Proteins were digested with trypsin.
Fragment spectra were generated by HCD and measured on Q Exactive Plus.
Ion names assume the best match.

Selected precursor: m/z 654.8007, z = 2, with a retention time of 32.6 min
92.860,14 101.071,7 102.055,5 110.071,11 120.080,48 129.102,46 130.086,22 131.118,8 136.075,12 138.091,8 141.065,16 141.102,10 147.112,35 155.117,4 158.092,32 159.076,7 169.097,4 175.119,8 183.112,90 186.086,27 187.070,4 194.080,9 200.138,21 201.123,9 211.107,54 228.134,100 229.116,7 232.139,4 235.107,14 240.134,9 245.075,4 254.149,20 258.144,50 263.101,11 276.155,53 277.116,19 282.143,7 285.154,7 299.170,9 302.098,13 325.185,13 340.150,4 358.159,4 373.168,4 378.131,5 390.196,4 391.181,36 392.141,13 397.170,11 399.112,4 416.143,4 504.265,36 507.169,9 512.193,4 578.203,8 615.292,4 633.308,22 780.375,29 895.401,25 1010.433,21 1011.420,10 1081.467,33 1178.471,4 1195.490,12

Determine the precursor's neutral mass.
1307.587 Da, where the mass equals 2 times (m/z − 1.00728).

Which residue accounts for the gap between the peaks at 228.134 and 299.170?
They sit 71.036 apart, and that matches alanine (A) (residue mass 71.037).

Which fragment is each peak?
147.112 -> y1 +K | 276.155 -> y2 +E | 391.181 -> y3 +D | 504.265 -> y4 +L | 633.308 -> y5 +E | 780.375 -> y6 +F | 895.401 -> y7 +D | 1010.433 -> y8 +D | 1081.467 -> y9 +A | 228.134 -> b2 +LN | 299.170 -> b3 +A | 129.102 -> y1-H2O | 130.086 -> y1-NH3 | 258.144 -> y2-H2O | 373.168 -> y3-H2O | 615.292 -> y5-H2O | 1178.471 -> y10-NH3 | 211.107 -> b2-NH3 | 282.143 -> b3-NH3 | 397.170 -> b4-NH3 | 512.193 -> b5-NH3 | 200.138 -> a2 | 158.092 -> int. NA-CO | 159.076 -> int. AD-CO | 186.086 -> int. NA | 187.070 -> int. AD | 201.123 -> int. LD-CO | 229.116 -> int. LD | 235.107 -> int. DF-CO | 245.075 -> int. DE | 263.101 -> int. DF | 277.116 -> int. FE | 302.098 -> int. ADD | 340.150 -> int. ELD-H2O | 358.159 -> int. ELD | 378.131 -> int. DDF | 392.141 -> int. DFE | 416.143 -> int. NADD | 507.169 -> int. DDFE | 102.055 -> imm. E | 120.080 -> imm. F

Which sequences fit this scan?
LNADDFELDEK (very strong, 99%)

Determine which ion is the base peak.
The identity of the m/z 228.134 peak is b2: the first 2 residues (LN), charge 1+.

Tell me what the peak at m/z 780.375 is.
mz=780.375; ion=y6; description=the last 6 residues (FELDEK), charge 1+

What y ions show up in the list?
y1, y2, y3, y4, y5, y6, y7, y8 and y9.